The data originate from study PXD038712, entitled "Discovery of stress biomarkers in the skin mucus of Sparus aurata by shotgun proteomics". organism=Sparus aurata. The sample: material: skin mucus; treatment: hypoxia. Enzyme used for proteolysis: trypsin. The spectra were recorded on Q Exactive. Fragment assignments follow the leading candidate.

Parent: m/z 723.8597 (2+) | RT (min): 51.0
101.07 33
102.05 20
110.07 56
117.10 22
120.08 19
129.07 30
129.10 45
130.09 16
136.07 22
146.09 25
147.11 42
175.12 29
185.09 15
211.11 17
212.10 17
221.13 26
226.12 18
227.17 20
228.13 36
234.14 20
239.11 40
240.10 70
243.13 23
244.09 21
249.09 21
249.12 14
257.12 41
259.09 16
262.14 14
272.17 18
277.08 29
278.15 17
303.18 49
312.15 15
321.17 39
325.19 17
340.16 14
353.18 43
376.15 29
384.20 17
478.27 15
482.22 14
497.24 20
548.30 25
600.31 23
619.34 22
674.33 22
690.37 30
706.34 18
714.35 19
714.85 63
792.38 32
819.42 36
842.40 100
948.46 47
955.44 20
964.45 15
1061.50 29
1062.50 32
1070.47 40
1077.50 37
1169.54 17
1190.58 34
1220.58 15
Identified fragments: {"y1": 147.11, "y2": 234.14, "y3": 321.17, "y5": 548.30, "y6": 619.34, "y7": 690.37, "y8": 819.42, "y9": 948.46, "y10": 1077.50, "y11": 1190.58, "b2": 257.12, "y1-H2O": 129.10, "y1-NH3": 130.09, "b2-H2O": 239.11, "b2-NH3": 240.10, "b3-NH3": 353.18, "b4-NH3": 482.22, "a1": 101.07, "precursor-H2O^2": 714.85, "immonium E": 102.05}
Best hit: QQLEEEAANLSSK
Confidence in the match: confident, 99%
Alternatives: n/a
Modifications: none; Calculated monoisotopic mass: 1445.6998 Da; Bonds covered: 10 of 12; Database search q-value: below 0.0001; Order taken from the database: N9-L10